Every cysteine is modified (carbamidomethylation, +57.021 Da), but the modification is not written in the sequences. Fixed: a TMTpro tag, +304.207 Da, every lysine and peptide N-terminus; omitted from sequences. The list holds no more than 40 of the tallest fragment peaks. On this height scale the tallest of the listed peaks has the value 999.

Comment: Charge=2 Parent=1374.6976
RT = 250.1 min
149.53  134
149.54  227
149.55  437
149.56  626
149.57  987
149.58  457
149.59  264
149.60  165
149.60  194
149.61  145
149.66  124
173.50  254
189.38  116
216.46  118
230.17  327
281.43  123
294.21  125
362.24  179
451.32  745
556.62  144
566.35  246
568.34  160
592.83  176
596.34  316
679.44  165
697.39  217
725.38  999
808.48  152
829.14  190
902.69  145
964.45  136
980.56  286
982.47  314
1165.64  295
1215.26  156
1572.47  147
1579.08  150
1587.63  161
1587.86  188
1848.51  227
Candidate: GSFEPCPDYILGQTAEIDK 0.90
PTMs: only the fixed ones | Molecular formula: C110[13C]14H192N24[15N]4O39S | Error: -6.1 ppm | Backbone bonds with an ion: 10 of 18 | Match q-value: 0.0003 | Source protein: Leucine-rich repeat flightless-interacting protein 1 (Lrrfip1, Q3UZ39) | Position in protein: 376-394 | Organism: Mus musculus | Precursor neutral mass: 2747.381 Da | Order not fixed by the main ion series: S2-F3, P5-C6, P7-L11, G12-Q13, T14-A15
Identified fragments: 451.32 y1; 566.35 y2; 679.44 y3; 808.48 y4; 980.56 y6; 1165.64 y8; 362.24 b1; 596.34 b3; 725.38 b4; 982.47 b6; 964.45 b6-H2O; 568.34 a3; 697.39 a4

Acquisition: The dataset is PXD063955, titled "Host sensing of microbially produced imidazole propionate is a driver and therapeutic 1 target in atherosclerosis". Species of origin: Mus musculus. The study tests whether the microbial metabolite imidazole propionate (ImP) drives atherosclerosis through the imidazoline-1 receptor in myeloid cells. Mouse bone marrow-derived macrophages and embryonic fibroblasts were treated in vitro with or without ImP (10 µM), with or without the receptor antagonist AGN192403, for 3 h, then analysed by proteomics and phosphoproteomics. The proteins were cleaved with trypsin. Run on Orbitrap Fusion, fragmented with HCD.